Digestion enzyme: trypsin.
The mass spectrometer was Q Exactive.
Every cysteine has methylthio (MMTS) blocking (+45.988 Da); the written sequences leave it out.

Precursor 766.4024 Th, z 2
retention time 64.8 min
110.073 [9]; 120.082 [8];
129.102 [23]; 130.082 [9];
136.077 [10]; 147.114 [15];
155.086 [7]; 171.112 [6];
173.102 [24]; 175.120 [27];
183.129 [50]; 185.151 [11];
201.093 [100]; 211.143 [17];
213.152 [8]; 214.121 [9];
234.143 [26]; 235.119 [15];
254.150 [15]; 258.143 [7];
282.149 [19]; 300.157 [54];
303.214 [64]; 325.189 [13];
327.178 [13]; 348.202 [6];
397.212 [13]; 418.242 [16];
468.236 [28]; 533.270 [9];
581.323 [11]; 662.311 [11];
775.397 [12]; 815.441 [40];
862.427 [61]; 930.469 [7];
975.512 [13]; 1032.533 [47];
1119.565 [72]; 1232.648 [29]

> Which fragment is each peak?
1119.565: y10, 303.214: y2, 862.427: y7, 300.157: b3, 1032.533: y9, 1232.648: y11, 175.120: y1, 282.149: b3-H2O, 418.242: y3, 975.512: y8, 775.397: y6, 662.311: y5, 533.270: y4, 258.143: int LSG, 171.112: int AV

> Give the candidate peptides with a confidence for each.
EAVLSGISLEDDKR
Confidence: 0.99

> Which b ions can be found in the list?
b3.

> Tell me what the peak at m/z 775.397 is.
mz=775.397; ion=y6; description=the last 6 residues (LEDDKR), charge 1+